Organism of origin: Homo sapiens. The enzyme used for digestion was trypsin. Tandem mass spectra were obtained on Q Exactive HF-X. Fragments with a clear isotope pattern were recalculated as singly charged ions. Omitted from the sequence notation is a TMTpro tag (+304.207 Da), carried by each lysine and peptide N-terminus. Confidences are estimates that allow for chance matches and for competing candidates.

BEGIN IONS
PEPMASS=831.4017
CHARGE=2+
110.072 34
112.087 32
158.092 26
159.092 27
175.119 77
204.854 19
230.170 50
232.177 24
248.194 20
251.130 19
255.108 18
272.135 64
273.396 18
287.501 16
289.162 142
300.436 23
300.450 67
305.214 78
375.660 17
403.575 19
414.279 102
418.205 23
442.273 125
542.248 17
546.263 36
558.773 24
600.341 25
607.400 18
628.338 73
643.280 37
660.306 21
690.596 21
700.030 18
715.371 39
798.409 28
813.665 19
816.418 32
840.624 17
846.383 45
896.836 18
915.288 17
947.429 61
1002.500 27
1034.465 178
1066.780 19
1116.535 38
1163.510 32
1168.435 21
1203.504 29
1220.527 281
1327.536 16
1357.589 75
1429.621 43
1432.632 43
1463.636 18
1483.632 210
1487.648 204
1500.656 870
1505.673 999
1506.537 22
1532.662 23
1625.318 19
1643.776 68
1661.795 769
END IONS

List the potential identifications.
{"HGESTWNQENR": "99%"}

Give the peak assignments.
110.072,imm. H
112.087,imm. R-NH3
158.092,y1-NH3+
159.092,imm. W
175.119,y1+
272.135,y2-NH3+
289.162,y2+
305.214,whole tag
414.279,a1+
418.205,y3+
442.273,b1+
546.263,y4+
558.773,b7++
600.341,a3+
628.338,b3+
643.280,y5-NH3+
660.306,y5+
715.371,b4+
798.409,b5-H2O+
816.418,b5+
846.383,y6+
947.429,y7+
1002.500,b6+
1034.465,y8+
1116.535,b7+
1163.510,y9+
1203.504,y10-NH3+
1220.527,y10+
1661.795,p+

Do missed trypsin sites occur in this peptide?
No.

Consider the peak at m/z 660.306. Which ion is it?
Identity of m/z 660.306: y5+ - the last 5 residues (NQENR), charge 1+.

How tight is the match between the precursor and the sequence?
The error is +0.6 ppm relative to the theoretical m/z of 831.4012.